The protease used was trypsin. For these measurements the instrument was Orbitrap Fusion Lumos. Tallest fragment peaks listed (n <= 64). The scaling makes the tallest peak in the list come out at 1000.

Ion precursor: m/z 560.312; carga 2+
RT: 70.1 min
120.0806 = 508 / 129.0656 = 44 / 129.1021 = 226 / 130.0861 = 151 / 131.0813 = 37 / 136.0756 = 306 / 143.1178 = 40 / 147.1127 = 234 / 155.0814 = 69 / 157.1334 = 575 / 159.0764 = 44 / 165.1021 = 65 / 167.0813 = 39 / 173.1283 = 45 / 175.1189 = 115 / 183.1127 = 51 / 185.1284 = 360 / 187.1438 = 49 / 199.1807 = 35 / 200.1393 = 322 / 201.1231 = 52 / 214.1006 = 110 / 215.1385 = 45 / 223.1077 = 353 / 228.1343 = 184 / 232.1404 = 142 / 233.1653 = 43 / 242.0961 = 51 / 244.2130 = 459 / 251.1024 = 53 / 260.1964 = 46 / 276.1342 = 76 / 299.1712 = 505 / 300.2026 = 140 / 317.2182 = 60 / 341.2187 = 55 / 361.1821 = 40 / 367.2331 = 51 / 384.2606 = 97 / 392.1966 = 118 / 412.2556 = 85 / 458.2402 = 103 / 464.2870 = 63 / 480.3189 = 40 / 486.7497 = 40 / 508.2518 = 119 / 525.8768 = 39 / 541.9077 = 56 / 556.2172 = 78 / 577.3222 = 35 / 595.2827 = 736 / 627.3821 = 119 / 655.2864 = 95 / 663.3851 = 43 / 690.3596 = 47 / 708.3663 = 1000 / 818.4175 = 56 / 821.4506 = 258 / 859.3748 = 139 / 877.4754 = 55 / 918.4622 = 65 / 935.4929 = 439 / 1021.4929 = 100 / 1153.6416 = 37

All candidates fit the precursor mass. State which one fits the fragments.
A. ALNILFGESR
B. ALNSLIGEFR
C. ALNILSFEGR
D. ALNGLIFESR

Selected: C, ALNILSFEGR. Matched b and y ions stand at 8 for A, 6 for B, 11 for C and 5 for D.

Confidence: 99%
Annotation:
- y1, 175.1189
- y2, 232.1404
- y3, 361.1821
- y4, 508.2518
- y5, 595.2827
- y6, 708.3663
- y7, 821.4506
- y8, 935.4929
- b2, 185.1284
- b3, 299.1712
- b4, 412.2556
- y6-H2O, 690.3596
- y8-NH3, 918.4622
- a2, 157.1334
- a4, 384.2606
- internal-LS-CO, 173.1283
- internal-LS-H2O, 183.1127
- internal-LN-CO, 200.1393
- internal-LS, 201.1231
- internal-LN, 228.1343
- internal-LNI, 341.2187
- Imm-F, 120.0806